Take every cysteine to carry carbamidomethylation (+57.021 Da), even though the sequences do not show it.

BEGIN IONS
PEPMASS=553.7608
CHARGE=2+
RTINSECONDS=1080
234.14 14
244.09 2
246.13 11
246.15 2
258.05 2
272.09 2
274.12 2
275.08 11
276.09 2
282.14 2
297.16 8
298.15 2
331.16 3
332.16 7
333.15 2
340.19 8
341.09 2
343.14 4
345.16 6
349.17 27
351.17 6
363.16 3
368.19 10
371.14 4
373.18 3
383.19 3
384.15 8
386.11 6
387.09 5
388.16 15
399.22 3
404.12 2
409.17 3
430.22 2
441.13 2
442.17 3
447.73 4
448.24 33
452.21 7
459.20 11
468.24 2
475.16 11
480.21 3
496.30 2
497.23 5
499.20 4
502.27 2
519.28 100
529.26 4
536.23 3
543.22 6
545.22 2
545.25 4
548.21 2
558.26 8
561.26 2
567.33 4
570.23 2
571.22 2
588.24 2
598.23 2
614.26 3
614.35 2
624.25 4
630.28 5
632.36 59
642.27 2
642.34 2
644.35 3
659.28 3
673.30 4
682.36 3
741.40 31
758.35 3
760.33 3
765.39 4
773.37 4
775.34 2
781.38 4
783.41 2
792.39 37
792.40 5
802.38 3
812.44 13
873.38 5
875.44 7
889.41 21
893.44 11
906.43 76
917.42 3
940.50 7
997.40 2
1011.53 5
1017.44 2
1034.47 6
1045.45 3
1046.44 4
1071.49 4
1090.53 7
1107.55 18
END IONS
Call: AENCIAVDSK [99%]
Modified residues: only the fixed ones
Molecular formula: C44H75N13O18S
Error: -0.3 ppm
Backbone bonds with an ion: 7 of 9
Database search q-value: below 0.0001
Assigned peaks: 519.28 y_5+; 906.43 y_8+; 632.36 y_6+; 792.39 y_7+; 448.24 y_4+; 349.17 y_3+; 889.41 y_8-NH3+; 388.16 internal-NCI; 234.14 y_2+; 475.16 b_4+; 275.08 internal-NC; 459.20 internal-NCIA; 345.16 internal-CIA; 386.11 internal-ENC-H2O; 873.38 b_8+; 545.25 precursor-NH3++; 659.28 b_6+; 758.35 b_7+; 331.16 y_3-H2O+; 614.35 y_6-H2O+; 570.23 b_5-H2O+; 571.22 b_5-NH3+; 588.24 b_5+; 404.12 internal-ENC; 430.22 y_4-H2O+; 244.09 internal-EN

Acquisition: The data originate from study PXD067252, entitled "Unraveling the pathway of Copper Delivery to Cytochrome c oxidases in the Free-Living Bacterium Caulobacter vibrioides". Sample organism: Caulobacter vibrioides NA1000. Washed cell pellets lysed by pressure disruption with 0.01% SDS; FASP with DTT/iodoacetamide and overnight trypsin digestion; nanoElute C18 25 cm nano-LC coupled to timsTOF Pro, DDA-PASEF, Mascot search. Digestion enzyme: trypsin. MS instrument: timsTOF Pro.